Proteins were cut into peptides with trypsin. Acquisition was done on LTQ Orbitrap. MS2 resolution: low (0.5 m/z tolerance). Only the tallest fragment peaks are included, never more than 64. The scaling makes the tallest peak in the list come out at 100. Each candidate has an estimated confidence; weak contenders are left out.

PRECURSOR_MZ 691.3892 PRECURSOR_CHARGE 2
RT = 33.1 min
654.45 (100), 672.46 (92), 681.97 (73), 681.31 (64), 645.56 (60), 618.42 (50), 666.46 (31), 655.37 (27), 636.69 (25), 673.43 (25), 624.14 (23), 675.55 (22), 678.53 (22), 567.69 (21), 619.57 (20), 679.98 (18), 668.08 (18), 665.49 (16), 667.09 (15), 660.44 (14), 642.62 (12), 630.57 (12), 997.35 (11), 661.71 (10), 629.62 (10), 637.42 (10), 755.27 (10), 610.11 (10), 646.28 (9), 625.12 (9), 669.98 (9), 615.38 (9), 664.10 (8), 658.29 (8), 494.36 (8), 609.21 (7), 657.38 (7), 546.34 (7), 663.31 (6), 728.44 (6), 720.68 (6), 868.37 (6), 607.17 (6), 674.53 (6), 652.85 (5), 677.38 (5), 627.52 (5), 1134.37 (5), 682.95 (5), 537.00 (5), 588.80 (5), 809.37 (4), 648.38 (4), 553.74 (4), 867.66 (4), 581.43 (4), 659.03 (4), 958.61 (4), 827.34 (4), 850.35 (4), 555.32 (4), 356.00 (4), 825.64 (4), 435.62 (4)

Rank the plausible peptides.
#1 K[Label:13C(6)]LHELTVMQDR[Label:13C(6)] - high

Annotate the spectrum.
555.32 -> y4, 567.69 -> y9++, 627.52 -> b5, 654.45 -> y5, 655.37 -> y5 isotope, 681.97 -> prec-H2O++, 728.44 -> b6, 755.27 -> y6, 809.37 -> b7-H2O, 827.34 -> b7, 850.35 -> y7-H2O, 868.37 -> y7, 958.61 -> b8, 997.35 -> y8

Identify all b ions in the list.
b5, b6, b7 and b8.

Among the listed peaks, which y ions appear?
y4, y5, y6, y7, y8 and y9.

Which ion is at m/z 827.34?
Assignment for m/z 827.34: b7, i.e. the first 7 residues (KLHELTV), charge 1+.

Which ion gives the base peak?
m/z 654.45 represents y5, namely the last 5 residues (VMQDR), charge 1+.